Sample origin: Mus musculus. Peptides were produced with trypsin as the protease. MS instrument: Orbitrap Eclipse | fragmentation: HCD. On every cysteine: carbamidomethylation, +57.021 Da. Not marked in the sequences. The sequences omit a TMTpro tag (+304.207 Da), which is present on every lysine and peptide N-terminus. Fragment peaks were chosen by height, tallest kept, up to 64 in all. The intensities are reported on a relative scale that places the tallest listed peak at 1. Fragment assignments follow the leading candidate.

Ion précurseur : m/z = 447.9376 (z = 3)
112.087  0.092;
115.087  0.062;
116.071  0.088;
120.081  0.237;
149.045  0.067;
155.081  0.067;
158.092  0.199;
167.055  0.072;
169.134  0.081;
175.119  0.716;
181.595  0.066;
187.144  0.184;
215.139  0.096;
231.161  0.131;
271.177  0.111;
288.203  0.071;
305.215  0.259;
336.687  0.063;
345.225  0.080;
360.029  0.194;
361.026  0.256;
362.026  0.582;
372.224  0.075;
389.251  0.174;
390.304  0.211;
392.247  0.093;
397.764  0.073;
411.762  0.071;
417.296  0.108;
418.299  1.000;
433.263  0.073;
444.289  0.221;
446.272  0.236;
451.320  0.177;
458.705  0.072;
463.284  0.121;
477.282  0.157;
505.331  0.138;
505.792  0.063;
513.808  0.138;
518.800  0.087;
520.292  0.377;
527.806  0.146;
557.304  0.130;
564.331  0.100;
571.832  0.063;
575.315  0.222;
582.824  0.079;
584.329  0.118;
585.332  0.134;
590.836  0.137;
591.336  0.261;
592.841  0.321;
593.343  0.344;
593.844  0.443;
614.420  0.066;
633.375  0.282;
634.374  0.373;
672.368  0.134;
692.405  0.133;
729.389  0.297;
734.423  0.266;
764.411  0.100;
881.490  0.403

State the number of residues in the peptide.
It has 8 residues.

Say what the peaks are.
112.087 [immonium R-NH3]; 120.081 [immonium F]; 158.092 [y1-NH3]; 175.119 [y1]; 231.161 [b1^2]; 271.177 [y2-NH3]; 288.203 [y2]; 305.215 [tag ion]; 372.224 [y3-NH3]; 389.251 [y3]; 411.762 [b4^2]; 477.282 [b5^2]; 518.800 [b6-H2O^2]; 520.292 [y4]; 527.806 [b6^2]; 633.375 [y5]; 692.405 [b3-NH3]; 734.423 [y6]; 881.490 [y7]

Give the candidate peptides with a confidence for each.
{"RFTLMTLR": "99%"}

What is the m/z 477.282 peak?
Assignment for m/z 477.282: b5^2, i.e. the first 5 residues (RFTLM), charge 2+.

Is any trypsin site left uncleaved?
n = 1; after R1.

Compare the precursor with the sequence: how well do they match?
Computed m/z 447.9380, giving -1.0 ppm error.